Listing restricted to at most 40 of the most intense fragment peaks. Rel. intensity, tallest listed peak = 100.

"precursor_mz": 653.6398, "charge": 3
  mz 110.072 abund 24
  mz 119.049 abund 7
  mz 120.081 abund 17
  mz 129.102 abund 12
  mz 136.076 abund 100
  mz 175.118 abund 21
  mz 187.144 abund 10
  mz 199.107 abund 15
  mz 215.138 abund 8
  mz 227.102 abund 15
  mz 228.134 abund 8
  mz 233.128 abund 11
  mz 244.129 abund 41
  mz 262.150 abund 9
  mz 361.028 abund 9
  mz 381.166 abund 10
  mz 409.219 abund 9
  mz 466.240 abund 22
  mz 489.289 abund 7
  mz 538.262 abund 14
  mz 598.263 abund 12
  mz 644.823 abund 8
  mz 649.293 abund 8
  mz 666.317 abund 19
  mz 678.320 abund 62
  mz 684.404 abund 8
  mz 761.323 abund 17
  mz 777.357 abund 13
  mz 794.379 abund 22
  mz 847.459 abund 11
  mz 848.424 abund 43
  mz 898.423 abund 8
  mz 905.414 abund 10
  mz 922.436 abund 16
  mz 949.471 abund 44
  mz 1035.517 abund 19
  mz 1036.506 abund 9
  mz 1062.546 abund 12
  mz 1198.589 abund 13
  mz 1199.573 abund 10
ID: YPEFSHYLQQQEFSR
Estimated probability: 0.99
Mods: none; Calculated mass: 1957.8959 Da; Share of listed intensity explained: 55%; Bond coverage: 10 of 14; Observed mass: 1957.898 Da; Order not fixed by the main ion series: P2-H6
Ions assigned:
  mz 110.072 abund 24 Imm-H
  mz 119.049 abund 7 ?
  mz 120.081 abund 17 Imm-F
  mz 129.102 abund 12 ?
  mz 136.076 abund 100 Imm-Y
  mz 175.118 abund 21 y1+
  mz 187.144 abund 10 ?
  mz 199.107 abund 15 internal-PE-CO
  mz 215.138 abund 8 ?
  mz 227.102 abund 15 internal-PE
  mz 228.134 abund 8 ?
  mz 233.128 abund 11 a2+
  mz 244.129 abund 41 ?
  mz 262.150 abund 9 y2+
  mz 361.028 abund 9 ?
  mz 381.166 abund 10 b6++
  mz 409.219 abund 9 y3+
  mz 466.240 abund 22 ?
  mz 489.289 abund 7 ?
  mz 538.262 abund 14 y4+
  mz 598.263 abund 12 internal-PEFSH
  mz 644.823 abund 8 ?
  mz 649.293 abund 8 y5-NH3+
  mz 666.317 abund 19 y5+
  mz 678.320 abund 62 ?
  mz 684.404 abund 8 ?
  mz 761.323 abund 17 b6+
  mz 777.357 abund 13 y6-NH3+
  mz 794.379 abund 22 y6+
  mz 847.459 abund 11 ?
  mz 848.424 abund 43 ?
  mz 898.423 abund 8 y14++
  mz 905.414 abund 10 y7-NH3+
  mz 922.436 abund 16 y7+
  mz 949.471 abund 44 ?
  mz 1035.517 abund 19 y8+
  mz 1036.506 abund 9 ?
  mz 1062.546 abund 12 ?
  mz 1198.589 abund 13 y9+
  mz 1199.573 abund 10 ?

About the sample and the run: Proteolytic enzyme: trypsin. Tandem mass spectra were obtained on Q Exactive by means of HCD fragmentation.